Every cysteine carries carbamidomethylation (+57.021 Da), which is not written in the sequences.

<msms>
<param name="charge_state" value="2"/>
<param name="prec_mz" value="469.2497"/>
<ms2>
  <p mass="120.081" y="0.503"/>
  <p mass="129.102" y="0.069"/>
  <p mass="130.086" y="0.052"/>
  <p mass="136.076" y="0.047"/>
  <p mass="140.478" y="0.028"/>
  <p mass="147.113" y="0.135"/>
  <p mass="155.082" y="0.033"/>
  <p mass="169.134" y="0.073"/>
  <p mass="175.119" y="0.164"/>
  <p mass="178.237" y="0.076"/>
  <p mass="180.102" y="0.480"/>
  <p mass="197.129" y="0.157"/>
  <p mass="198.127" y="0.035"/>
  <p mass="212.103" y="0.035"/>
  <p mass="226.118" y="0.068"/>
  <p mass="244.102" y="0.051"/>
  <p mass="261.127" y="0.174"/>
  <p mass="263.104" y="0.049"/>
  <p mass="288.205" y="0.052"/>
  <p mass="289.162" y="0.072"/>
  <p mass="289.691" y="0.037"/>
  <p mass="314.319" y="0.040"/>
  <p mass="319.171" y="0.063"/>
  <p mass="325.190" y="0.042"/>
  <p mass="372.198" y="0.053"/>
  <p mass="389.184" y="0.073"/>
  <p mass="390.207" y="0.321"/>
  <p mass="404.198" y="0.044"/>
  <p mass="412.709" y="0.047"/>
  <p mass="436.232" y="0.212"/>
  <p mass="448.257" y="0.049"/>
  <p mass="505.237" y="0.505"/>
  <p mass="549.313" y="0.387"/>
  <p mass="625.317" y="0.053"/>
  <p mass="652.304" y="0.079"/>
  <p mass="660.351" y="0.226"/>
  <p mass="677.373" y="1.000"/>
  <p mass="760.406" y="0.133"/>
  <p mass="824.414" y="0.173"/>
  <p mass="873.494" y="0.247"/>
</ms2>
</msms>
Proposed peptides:
1. LM(ox)QLFNR (prob. 0.99)
Mods: oxidation on M2
Precursor error: -0.3 ppm
Explained intensity: 56%
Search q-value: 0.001
Peak identities: y5 677.373, immonium F 120.081, y4 549.313, y5-17 660.351, y3 436.232, b2 261.127, y6 824.414, y1 175.119, b2-64 197.129, y6-64 760.406, b3 389.184, y2 289.162, y6(2+) 412.709, y6-17(2+) 404.198, b3-64 325.190

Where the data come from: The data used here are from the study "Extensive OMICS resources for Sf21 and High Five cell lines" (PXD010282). Species in the dataset: Spodoptera frugiperda and Trichoplusia ni. Sample conditions: strain: High Five; material: cells; extract: tryptic peptides, high pH reversed-phase prefractionated; method: MaxQuant Andromeda peak list, HCD FTMS. For digestion, trypsin was used. Multiply charged fragments may be listed at their singly charged m/z, since the data were charge-deconvoluted.